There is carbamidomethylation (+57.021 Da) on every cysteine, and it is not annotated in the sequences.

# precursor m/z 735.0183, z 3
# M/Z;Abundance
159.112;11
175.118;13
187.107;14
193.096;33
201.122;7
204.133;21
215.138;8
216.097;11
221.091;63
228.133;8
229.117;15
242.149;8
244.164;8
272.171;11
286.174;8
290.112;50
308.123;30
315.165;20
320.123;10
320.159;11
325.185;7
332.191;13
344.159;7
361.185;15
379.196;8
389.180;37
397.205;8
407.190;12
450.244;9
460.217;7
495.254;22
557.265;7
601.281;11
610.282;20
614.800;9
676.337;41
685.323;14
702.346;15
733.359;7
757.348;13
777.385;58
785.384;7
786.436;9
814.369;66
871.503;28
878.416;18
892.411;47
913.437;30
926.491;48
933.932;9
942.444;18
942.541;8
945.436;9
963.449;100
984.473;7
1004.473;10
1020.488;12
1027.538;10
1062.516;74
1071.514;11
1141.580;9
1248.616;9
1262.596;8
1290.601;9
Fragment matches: 204.133 = y2 +GK, 332.191 = y3 +Q, 495.254 = y4 +Y, 610.282 = y5 +D, 757.348 = y6 +F, 814.369 = y7 +G, 913.437 = y8 +V, 984.473 = y9 +A, 1071.514 = y10 +S, 785.384 = y14^2, 878.416 = y16^2 +AD, 942.444 = y17^2 +Q, 1020.488 = y19^2 +GV, 221.091 = b2 +YG, 320.159 = b3 +V, 1004.473 = b9, 1290.601 = b12 +QSA, 187.107 = y2-NH3, 315.165 = y3-NH3, 933.932 = y17-NH3^2, 601.281 = b11-H2O^2, 193.096 = a2, 228.133 = int(AVG), 320.123 = int(GFD)
Ranking: {"YGVQADRVDQSAVGFDYQGK": 0.99}
Theoretical neutral mass: 2202.0342 Da | Mass error: -0.5 ppm | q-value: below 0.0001 | Protein match: Cortactin (CTTN, A0A671XRS5) | Residues: 173-192 | Species: Sparus aurata | Observed mass: 2202.033 Da

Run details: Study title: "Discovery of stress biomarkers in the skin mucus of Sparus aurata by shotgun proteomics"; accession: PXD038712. Species: Sparus aurata. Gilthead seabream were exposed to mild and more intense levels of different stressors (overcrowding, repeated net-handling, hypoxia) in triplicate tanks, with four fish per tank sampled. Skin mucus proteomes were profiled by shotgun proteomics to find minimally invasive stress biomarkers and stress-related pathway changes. Recorded for this sample: material: skin mucus; treatment: hypoxia. The proteins had been digested by trypsin. These spectra were measured on Q Exactive.